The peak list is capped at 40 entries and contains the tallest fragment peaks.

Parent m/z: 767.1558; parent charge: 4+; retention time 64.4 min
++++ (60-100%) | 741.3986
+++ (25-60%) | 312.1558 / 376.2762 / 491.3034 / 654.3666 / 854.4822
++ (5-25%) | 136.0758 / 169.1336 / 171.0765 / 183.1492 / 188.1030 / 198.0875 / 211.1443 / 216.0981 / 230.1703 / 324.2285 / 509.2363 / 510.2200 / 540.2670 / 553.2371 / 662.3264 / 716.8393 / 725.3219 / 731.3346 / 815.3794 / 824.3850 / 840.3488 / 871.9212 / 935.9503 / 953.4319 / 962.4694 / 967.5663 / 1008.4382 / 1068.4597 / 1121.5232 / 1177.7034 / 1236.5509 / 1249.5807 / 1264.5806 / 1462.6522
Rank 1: QSPVDIDTATAQHDPALQPLLISYDK(tmt) [high, 90%]
Modifications: a TMT 6/10/11-plex tag on K26 | Explained intensity: 82% | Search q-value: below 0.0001 | Neutral mass: 3064.594 Da | Residues whose order the peaks leave open: Q1-S2, P3-A16, L17-Q18, P19-L20
Fragment matches:
136.0758: Imm-Y
183.1492: internal-PL-CO
188.1030: a(2)
198.0875: b(2)-H2O
211.1443: internal-PL
216.0981: b(2)
230.1703: whole tag
312.1558: internal-PVD
324.2285: internal-PLL
376.2762: y(1)
491.3034: y(2)
509.2363: b(5)-H2O
510.2200: b(5)-NH3
540.2670: internal-PVDID
654.3666: y(3)
731.3346: b(14)-H2O^2
741.3986: y(4)
815.3794: b(16)-H2O^2
824.3850: b(16)^2
854.4822: y(5)
871.9212: b(17)-H2O^2
935.9503: b(18)-H2O^2
967.5663: y(6)
1177.7034: y(8)
1462.6522: b(14)-NH3

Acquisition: Species of origin: Mus musculus. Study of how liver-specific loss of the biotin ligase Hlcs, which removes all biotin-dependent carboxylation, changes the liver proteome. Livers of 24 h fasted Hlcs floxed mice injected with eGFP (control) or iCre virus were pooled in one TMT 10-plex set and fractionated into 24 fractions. Enzyme used for proteolysis: trypsin. The fragmentation method was HCD, and the measurements were made on Orbitrap Fusion Lumos.